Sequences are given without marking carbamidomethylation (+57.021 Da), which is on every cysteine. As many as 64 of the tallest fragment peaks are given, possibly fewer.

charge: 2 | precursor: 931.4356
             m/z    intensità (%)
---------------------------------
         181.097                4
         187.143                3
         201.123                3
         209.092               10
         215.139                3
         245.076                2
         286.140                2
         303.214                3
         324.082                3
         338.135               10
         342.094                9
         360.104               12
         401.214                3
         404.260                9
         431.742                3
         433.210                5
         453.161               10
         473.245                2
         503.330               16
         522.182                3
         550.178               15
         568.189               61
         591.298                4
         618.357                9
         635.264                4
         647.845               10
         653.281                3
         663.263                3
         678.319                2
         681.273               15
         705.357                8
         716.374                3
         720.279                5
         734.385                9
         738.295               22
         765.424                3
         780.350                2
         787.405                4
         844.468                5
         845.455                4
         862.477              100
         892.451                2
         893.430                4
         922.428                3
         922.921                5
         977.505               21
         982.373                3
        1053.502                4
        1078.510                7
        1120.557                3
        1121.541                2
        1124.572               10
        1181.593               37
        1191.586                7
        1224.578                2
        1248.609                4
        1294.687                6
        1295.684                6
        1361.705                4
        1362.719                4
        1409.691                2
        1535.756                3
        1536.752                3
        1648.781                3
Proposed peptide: [Gln->pyro-Glu]-QPEDDLGFDPFDVTRK
Estimated confidence: confident, 99%
Formula: C83H120N20O29 | Precursor mass error: +2.0 ppm | Share of listed intensity explained: 82% | Source protein: CCR4-NOT transcription complex subunit 4 (CNOT4, O95628) | Residues: 398-413 | Neutral mass: 1860.857 Da
Matched peaks:
181.097	a2
201.123	internal-VT
209.092	b2
245.076	internal-ED
286.140	internal-DLG
303.214	y2
338.135	b3
342.094	internal-EDD-H2O
360.104	internal-EDD
404.260	y3
433.210	internal-DLGF
453.161	b4
503.330	y4
550.178	b5-H2O
568.189	b5
591.298	y10 2+
618.357	y5
647.845	y11 2+
653.281	a6
663.263	b6-H2O
681.273	b6
705.357	y12 2+
716.374	internal-PFDVTR
720.279	b7-H2O
738.295	b7
765.424	y6
844.468	y7-H2O
845.455	y7-NH3
862.477	y7
922.428	parent-H2O 2+
922.921	parent-NH3 2+
977.505	y8
982.373	b9-H2O
1124.572	y9
1181.593	y10
1294.687	y11
1295.684	y11 iso1

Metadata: Biological source: Homo sapiens. Sample conditions: run type: fraction series; material: cell lysate tryptic digest; method: 2D SCX-RP UHPLC-MS/MS, long gradients; fraction: SCX 20 mM salt step. Digestion: trypsin. The fragmentation method was HCD.